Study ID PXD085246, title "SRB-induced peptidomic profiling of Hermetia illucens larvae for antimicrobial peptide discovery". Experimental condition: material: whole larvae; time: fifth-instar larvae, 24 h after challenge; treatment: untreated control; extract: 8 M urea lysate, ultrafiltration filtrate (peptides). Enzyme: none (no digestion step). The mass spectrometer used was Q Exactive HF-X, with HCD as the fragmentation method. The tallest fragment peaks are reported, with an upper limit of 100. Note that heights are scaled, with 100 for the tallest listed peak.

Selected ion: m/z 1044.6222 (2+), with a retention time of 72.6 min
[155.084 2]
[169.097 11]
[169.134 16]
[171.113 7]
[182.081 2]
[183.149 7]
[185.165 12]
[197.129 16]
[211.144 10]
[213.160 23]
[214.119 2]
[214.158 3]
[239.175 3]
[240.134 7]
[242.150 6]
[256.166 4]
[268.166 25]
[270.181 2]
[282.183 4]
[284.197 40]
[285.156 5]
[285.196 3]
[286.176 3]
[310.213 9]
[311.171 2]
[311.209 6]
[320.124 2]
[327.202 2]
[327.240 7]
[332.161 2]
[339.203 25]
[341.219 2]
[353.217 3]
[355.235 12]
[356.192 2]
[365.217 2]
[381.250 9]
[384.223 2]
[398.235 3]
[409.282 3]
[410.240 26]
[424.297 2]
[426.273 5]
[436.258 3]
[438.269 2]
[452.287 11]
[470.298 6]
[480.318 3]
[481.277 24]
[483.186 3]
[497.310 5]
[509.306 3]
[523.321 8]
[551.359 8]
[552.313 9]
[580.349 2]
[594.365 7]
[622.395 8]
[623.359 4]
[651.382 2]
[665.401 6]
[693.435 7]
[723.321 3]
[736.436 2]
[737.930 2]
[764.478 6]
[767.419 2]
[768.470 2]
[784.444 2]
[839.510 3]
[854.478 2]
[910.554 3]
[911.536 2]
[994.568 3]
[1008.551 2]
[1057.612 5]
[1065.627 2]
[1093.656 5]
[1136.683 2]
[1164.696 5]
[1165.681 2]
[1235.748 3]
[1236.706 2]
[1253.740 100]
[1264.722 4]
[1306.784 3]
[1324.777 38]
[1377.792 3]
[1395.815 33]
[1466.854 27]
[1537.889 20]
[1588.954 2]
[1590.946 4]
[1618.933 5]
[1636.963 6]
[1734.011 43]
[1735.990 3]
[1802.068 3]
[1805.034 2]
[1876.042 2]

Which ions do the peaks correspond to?
- y5+, 470.30
- y8+ +RAA, 768.47
- y9+ +A, 839.51
- y10+ +A, 910.55
- y11+ +F, 1057.61
- y13+ +PV, 1253.74
- y14+ +A, 1324.78
- y15+ +A, 1395.82
- y16+ +A, 1466.85
- y17+ +A, 1537.89
- y18+ +V, 1636.96
- y19+ +P, 1734.01
- y20+ +A, 1805.03
- b2+ +LV, 213.16
- b3+ +A, 284.20
- b4+ +A, 355.24
- b5+ +P, 452.29
- b6+ +V, 551.36
- b7+ +A, 622.40
- b8+ +A, 693.44
- b9+ +A, 764.48
- b18+, 1618.93
- y3-H2O+, 242.15
- y13-NH3+, 1236.71
- a2+, 185.17
- a4+, 327.24
- a18+, 1590.95
- internal AP, 169.10
- internal PV-CO, 169.13
- internal VA, 171.11
- internal PI-CO, 183.15
- internal PV, 197.13
- internal PI, 211.14
- internal AAA, 214.12
- internal AAP, 240.13
- internal APV, 268.17
- internal API, 282.18
- internal AAAA, 285.16
- internal PIV, 310.21
- internal AAAP, 311.17
- internal VAAP, 339.20
- internal AAPI, 353.22
- internal APIV, 381.25
- internal PVAAA, 410.24
- internal PVAAAA, 481.28

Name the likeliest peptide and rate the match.
LVAAPVAAAAPVFAARAAPIVAA (confident)

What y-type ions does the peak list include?
y5, y8, y9, y10, y11, y13, y14, y15, y16, y17, y18, y19 and y20.